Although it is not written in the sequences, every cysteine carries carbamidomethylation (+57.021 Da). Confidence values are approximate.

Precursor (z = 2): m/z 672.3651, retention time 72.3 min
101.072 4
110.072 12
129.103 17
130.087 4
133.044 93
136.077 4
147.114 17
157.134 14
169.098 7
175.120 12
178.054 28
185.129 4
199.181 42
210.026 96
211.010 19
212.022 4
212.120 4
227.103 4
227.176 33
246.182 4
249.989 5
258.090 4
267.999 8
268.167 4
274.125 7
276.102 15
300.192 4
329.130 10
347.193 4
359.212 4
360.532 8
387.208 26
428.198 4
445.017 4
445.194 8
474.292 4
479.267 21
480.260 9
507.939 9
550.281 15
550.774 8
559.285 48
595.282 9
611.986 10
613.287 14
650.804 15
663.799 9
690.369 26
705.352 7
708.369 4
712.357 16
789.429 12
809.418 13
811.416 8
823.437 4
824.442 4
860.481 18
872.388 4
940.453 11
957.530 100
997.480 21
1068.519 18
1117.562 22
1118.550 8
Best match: ILCPAVSEEVVK
ID confidence: secure, 99%
Not ruled out: n/a
Modified residues: only the fixed ones
Error: -0.7 ppm
Matched intensity: 56%
Precursor neutral mass: 1342.716 Da
Stretches of unproven order: A5-V6, S7-E8, E9-V10
Assignments: 957.530 = y9 | 133.044 = Imm-C(cam) | 559.285 = y10²⁺ | 199.181 = a2 | 227.176 = b2 | 387.208 = b3 | 690.369 = y6 | 1117.562 = y10 | 479.267 = y9²⁺ | 860.481 = y8 | 147.114 = y1 | 129.103 = y1-H2O | 550.281 = y10-H2O²⁺ | 613.287 = int(PAVSEE) | 329.130 = int(CPA) | 550.774 = y10-NH3²⁺ | 445.194 = int(VSEE) | 169.098 = int(PA) | 274.125 = int(LC) | 474.292 = y4 | 268.167 = int(PAV) | 130.087 = y1-NH3 | 246.182 = y2 | 428.198 = int(CPAV) | 258.090 = int(CP) | 359.212 = a3

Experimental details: Protein cleavage by trypsin. Which instrument? Q Exactive.